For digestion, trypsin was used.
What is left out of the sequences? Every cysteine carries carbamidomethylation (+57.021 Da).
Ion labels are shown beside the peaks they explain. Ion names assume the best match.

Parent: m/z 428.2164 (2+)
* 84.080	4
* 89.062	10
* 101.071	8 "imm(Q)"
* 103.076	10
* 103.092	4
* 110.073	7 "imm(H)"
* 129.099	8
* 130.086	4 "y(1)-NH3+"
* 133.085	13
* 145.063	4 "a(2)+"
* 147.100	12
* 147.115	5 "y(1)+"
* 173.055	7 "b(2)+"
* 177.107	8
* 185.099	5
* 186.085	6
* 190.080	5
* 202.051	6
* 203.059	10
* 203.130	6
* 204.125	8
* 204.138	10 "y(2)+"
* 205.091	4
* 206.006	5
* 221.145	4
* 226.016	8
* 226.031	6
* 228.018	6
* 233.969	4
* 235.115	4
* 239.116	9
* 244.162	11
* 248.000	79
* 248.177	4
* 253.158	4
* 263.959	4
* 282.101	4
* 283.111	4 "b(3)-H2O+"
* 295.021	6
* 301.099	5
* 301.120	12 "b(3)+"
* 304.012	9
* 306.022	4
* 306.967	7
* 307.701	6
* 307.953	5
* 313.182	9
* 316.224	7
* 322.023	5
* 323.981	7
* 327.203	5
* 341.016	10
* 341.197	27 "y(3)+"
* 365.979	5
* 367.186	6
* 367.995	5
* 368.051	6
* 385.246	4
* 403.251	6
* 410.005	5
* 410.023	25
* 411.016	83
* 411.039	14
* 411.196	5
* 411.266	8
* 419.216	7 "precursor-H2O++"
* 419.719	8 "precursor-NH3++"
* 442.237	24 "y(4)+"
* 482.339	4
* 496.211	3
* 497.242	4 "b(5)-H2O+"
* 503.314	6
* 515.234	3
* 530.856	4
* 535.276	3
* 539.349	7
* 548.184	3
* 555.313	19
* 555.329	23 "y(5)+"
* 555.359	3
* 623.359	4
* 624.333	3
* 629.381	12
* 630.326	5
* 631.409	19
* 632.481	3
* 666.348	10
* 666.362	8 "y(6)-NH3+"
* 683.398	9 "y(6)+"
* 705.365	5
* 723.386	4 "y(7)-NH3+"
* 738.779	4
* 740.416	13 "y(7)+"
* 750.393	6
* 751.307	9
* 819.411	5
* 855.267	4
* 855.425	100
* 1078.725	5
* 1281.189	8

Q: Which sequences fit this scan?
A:
- DGQITHGK	99%

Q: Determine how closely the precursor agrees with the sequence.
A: -7.5 ppm, based on a calculated m/z of 428.2196.